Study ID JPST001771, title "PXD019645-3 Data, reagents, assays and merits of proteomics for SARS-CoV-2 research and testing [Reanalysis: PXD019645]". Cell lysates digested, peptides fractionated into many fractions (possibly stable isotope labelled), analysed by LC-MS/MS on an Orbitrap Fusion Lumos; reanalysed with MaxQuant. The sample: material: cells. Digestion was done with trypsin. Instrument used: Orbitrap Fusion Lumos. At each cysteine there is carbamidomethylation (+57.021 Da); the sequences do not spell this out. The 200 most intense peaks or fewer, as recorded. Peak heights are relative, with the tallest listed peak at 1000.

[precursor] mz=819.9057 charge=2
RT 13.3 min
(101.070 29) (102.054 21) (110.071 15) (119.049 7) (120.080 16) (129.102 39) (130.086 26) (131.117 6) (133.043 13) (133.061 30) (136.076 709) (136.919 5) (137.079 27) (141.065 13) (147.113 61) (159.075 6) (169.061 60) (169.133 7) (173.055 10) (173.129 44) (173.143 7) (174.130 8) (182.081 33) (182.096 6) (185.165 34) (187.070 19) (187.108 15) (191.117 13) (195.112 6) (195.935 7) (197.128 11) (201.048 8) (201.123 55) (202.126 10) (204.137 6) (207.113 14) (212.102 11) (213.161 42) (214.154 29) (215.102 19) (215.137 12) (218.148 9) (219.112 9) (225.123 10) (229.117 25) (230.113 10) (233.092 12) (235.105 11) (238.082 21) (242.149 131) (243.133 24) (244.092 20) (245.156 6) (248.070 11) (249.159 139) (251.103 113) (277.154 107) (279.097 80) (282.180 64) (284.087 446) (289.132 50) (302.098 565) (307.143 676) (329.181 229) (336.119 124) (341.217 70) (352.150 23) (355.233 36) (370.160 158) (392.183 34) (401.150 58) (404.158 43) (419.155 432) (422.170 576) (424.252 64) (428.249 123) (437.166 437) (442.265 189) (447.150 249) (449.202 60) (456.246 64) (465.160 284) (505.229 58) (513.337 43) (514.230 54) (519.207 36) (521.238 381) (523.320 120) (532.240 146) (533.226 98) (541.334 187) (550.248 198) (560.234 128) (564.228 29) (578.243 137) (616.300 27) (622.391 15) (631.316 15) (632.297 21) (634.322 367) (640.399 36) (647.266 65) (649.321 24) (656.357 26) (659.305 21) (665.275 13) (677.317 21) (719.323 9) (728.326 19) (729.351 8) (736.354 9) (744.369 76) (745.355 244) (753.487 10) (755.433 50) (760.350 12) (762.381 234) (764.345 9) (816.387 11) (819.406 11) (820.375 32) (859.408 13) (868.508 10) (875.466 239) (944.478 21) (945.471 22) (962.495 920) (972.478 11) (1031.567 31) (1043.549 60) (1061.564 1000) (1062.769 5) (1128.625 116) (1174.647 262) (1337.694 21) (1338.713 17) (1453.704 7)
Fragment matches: 147.113 [y1+ +K] | 307.143 [y2+ +C] | 422.170 [y3+ +D] | 521.238 [y4+ +V] | 634.322 [y5+ +L] | 762.381 [y6+ +Q] | 875.466 [y7+ +I] | 962.495 [y8+ +S] | 1061.564 [y9+ +V] | 1174.647 [y10+ +I] | 187.070 [b2+ +EG] | 302.098 [b3+ +D] | 465.160 [b4+ +Y] | 578.243 [b5+ +I] | 677.317 [b6+ +V] | 764.345 [b7+ +S] | 129.102 [y1-H2O+] | 130.086 [y1-NH3+] | 289.132 [y2-H2O+] | 404.158 [y3-H2O+] | 744.369 [y6-H2O+] | 745.355 [y6-NH3+] | 944.478 [y8-H2O+] | 945.471 [y8-NH3+] | 1043.549 [y9-H2O+] | 169.061 [b2-H2O+] | 284.087 [b3-H2O+] | 447.150 [b4-H2O+] | 560.234 [b5-H2O+] | 659.305 [b6-H2O+] | 102.054 [a1+] | 159.075 [a2+] | 437.166 [a4+] | 550.248 [a5+] | 649.321 [a6+] | 736.354 [a7+] | 173.055 [internal GD] | 173.129 [internal SI-CO] | 185.165 [internal IV-CO] | 187.108 [internal VS] | 201.123 [internal SI] | 213.161 [internal IV] | 214.154 [internal IQ-CO] | 215.102 [internal VD] | 242.149 [internal IQ] | 249.159 [internal YI-CO] | 251.103 [internal DY-CO] | 277.154 [internal YI] | 279.097 [internal DY] | 329.181 [internal SIQ] | 336.119 [internal GDY] | 341.217 [internal QLV] | 355.233 [internal IQL] | 392.183 [internal DYI] | 428.249 [internal VSIQ] | 442.265 [internal SIQL] | 449.202 [internal GDYI] | 456.246 [internal QLVD] | 101.070 [immonium Q] | 133.043 [immonium C(cam)] | 136.076 [immonium Y] | 137.079 [immonium Y isotope] | 174.130 [internal SI-CO isotope] | 202.126 [internal SI isotope]
Best match: EGDYIVSIQLVDCK (firm)
Molecular formula: C71H115N17O25S
Monoisotopic mass: 1637.7971 Da
Backbone bonds with an ion: 12 of 13
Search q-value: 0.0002
Observed mass: 1637.797 Da
Stretches of unproven order: E1-G2